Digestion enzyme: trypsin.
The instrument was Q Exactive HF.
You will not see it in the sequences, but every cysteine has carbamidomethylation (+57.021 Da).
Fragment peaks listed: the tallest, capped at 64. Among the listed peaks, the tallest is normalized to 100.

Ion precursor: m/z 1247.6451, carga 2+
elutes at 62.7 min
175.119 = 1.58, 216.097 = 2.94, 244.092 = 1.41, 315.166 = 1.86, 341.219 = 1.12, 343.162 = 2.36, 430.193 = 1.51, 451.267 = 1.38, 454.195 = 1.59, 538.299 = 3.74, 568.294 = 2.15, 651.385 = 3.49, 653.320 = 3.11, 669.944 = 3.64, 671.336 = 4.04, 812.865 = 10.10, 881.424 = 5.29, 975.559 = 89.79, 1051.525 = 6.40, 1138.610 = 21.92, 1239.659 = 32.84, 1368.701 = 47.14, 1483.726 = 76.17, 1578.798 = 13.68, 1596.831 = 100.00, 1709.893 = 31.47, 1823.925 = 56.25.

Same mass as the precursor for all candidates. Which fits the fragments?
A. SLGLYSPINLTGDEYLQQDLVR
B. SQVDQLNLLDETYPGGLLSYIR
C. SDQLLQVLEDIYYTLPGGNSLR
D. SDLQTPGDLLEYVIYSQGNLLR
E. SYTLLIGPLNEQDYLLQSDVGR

SQVDQLNLLDETYPGGLLSYIR, candidate B.

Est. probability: 99%
Peak identities:
- 1596.831: y14
- 975.559: y9
- 1483.726: y13
- 1823.925: y16
- 1368.701: y12
- 1239.659: y11
- 1709.893: y15
- 1138.610: y10
- 1578.798: y14-H2O
- 881.424: b8-NH3
- 671.336: b6
- 538.299: y4
- 651.385: y5
- 653.320: b6-H2O
- 216.097: b2
- 343.162: internal QVD
- 315.166: b3
- 175.119: y1
- 430.193: b4
- 244.092: internal DQ
- 451.267: y3
- 341.219: internal LNL